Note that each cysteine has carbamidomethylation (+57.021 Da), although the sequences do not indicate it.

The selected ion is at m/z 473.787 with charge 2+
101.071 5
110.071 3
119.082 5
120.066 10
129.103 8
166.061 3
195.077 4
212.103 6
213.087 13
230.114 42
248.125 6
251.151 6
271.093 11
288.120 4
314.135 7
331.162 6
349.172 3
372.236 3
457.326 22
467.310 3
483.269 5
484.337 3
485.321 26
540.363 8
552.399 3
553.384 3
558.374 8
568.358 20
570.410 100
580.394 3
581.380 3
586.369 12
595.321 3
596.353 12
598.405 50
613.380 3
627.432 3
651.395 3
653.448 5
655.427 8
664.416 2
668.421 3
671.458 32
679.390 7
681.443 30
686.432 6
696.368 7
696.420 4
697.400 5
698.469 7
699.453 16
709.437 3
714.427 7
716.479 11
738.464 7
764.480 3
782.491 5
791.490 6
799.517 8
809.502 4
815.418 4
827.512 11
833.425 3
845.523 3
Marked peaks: 120.066 (y1 +T), 248.125 (y2 +Q), 349.172 (y3 +T), 372.236 (b3 +RKS), 485.321 (b4 +L), 598.405 (b5 +I), 699.453 (b6 +T), 827.512 (b7 +Q), 230.114 (y2-H2O), 331.162 (y3-H2O), 467.310 (b4-H2O), 580.394 (b5-H2O), 581.380 (b5-NH3), 681.443 (b6-H2O), 809.502 (b7-H2O), 457.326 (a4), 570.410 (a5), 671.458 (a6), 799.517 (a7), 101.071 (immonium Q)
Suggested sequence: RKSLITQT (prob. 99%)
Mods: none; Formula: C40H75N13O13; Monoisotopic mass: 945.5607 Da; Explained intensity: 59%; Bond coverage: 5 of 7; Protein: Large ribosomal subunit protein uL3 (rpl-3, P50880); Species: Caenorhabditis elegans; Measured neutral mass: 945.559 Da; Termini: one end was not made by the enzyme

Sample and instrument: Sample species: Caenorhabditis elegans. Sample details: strain: syp-4::ha(ie29); gfp::cosa-1(meIs8); genotype: HA-tagged SYP-4, GFP-tagged COSA-1; material: meiotic nuclei from germline; time: young adult (48 hours after L1); medium: peptone-enriched nematode growth medium with E. coli OP50; treatment: bait: anti-HA antibody (SYP-4::HA); extract: anti-HA immunoprecipitation, in-gel digestion. For digestion, chymotrypsin was used.